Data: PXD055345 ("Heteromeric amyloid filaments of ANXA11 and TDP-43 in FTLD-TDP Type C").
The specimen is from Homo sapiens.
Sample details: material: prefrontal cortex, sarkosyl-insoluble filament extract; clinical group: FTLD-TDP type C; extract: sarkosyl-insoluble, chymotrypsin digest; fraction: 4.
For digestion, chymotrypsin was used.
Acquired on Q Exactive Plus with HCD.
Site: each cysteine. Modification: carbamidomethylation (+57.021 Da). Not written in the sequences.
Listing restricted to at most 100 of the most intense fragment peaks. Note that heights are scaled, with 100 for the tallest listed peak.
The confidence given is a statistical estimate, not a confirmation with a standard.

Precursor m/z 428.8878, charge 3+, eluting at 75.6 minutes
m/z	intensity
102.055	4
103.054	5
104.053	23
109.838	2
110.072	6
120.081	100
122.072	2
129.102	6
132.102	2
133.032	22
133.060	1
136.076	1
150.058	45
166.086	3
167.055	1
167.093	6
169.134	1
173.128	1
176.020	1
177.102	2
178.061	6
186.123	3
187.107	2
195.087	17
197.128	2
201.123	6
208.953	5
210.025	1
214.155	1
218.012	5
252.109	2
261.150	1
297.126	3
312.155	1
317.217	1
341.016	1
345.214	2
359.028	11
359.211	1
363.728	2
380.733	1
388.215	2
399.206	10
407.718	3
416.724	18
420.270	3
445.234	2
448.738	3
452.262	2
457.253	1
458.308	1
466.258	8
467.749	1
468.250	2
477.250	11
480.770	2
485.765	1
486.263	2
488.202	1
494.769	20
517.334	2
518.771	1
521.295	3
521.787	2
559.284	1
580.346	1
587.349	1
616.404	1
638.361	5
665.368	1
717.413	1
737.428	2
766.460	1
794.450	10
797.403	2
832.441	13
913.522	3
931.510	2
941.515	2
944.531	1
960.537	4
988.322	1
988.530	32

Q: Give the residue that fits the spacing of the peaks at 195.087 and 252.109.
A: The peaks are 57.022 apart, matching glycine (G) with residue mass 57.021.

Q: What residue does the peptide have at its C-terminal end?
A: Methionine, i.e. M.

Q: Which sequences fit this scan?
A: GHGLRPVDVGFM
Match confidence: high, 99%

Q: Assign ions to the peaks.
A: imm. F = 120.081, y1 = 150.058, b10 = 988.530, imm. M = 104.053, b10^2 = 494.769, b8^2 = 416.724, b2 = 195.087, b8 = 832.441, b9^2 = 466.258, imm. H = 110.072, a2 = 167.093, a10 = 960.537, y2 = 297.126, b8-18^2 = 407.718, b5 = 521.295, b3 = 252.109, b10-18^2 13C = 486.263, int. PV = 197.128, b9 = 931.510, b10-18^2 = 485.765, int. PV-28 = 169.134, int. PVD = 312.155, b5^2 = 261.150, b7^2 = 359.211, b7 = 717.413, b9-18^2 = 457.253

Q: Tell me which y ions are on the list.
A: y1 and y2.

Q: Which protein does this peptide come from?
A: Septin-5 (SEPTIN5, Q99719), residues 164 to 175.

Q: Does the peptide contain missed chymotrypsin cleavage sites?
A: The chain stayed uncut after L4 and F11, which makes 2.

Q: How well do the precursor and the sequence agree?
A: The mass error is -2.3 ppm, as the calculated m/z is 428.8888.